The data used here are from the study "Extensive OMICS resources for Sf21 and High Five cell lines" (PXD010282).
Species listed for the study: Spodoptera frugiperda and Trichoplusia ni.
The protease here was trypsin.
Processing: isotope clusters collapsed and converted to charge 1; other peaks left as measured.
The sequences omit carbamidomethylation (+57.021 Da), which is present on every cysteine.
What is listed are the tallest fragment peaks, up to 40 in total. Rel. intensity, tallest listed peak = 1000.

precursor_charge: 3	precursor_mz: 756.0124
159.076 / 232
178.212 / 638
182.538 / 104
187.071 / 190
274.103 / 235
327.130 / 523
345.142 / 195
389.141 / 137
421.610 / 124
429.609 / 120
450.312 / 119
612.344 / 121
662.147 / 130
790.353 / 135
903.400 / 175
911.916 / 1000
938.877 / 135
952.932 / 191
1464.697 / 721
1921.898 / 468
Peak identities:
ion	m/z
a2	159.076
b2	187.071
b3	274.103
b4-H2O	327.130
b4	345.142
y13²⁺	790.353
y15-NH3²⁺	903.400
y15²⁺	911.916
b17²⁺	952.932
y12	1464.697
y16	1921.898
Top hit: DASAVGWDHREDAQTHQSQK
Probability: 90%
Close rivals: none
Molecular formula: C93H140N32O35
Theoretical neutral mass: 2265.0159 Da
Precursor error: -0.2 ppm
Matched intensity: 71%
Measured neutral mass: 2265.015 Da
Order taken from the database: D1-A2, G6-W7, H9-Q17, S18-K20